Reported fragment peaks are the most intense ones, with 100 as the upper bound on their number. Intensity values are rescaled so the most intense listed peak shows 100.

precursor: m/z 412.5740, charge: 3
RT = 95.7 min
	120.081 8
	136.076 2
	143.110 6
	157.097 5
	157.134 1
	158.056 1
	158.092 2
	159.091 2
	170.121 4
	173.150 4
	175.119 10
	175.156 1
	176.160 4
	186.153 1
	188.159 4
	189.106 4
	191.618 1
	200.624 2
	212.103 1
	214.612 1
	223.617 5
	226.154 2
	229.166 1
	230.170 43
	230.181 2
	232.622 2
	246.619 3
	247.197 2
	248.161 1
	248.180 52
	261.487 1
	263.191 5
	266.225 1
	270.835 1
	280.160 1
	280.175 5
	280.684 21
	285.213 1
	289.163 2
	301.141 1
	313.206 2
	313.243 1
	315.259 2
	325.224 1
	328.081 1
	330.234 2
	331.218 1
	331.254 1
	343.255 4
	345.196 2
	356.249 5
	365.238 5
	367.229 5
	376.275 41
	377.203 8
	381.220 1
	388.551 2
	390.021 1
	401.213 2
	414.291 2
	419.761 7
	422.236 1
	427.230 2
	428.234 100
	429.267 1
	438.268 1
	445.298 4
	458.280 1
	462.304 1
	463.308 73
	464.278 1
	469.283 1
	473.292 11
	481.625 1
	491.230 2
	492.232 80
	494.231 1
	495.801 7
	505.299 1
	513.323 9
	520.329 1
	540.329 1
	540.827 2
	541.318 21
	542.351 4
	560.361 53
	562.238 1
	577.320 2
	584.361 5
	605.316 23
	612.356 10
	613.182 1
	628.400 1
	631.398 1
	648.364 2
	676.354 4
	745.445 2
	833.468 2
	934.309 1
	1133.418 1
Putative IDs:
1. (+229.16)-M(+15.99)DLAPSK(+229.16) | confident
Mods: a TMT 6/10/11-plex tag on the N-terminus, oxidation on M1 and a TMT 6/10/11-plex tag on K7 | Elemental formula: C48[13C]8H96N10[15N]2O16S | Calculated monoisotopic mass: 1234.6997 Da | Precursor mass error: +0.4 ppm | Matched intensity: 65% | Cleavages seen: 6 of 6 | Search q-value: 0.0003 | Protein match: Microtubule-associated protein 4 (MAP4, P27816) | Observed mass: 1234.700 Da | Order taken from the database: none
Assignments: y1 +K(+229.16) = 376.275, y2 +S = 463.308, y3 +P = 560.361, y3^2+ = 280.684, y4 +A = 631.398, b1 +(+229.16)-M(+15.99) = 377.203, b2 +D = 492.232, b3 +L = 605.316, b4 +A = 676.354, y2-18 = 445.298, y3-18 = 542.351, b2-64 = 428.234, b3-64 = 541.318, b4-64 = 612.356, a3 = 577.320, whole tag = 230.170

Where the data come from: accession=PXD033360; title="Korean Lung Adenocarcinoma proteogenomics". Species sampled: Homo sapiens. Recorded for this sample: material: lung tissue; clinical group: never-smoker lung adenocarcinoma without EGFR or ALK alteration; extract: tryptic peptides, high-pH reversed-phase fraction, global proteome; fraction: 5. Cleavage enzyme: trypsin. Instrument = Q Exactive; fragmentation = HCD.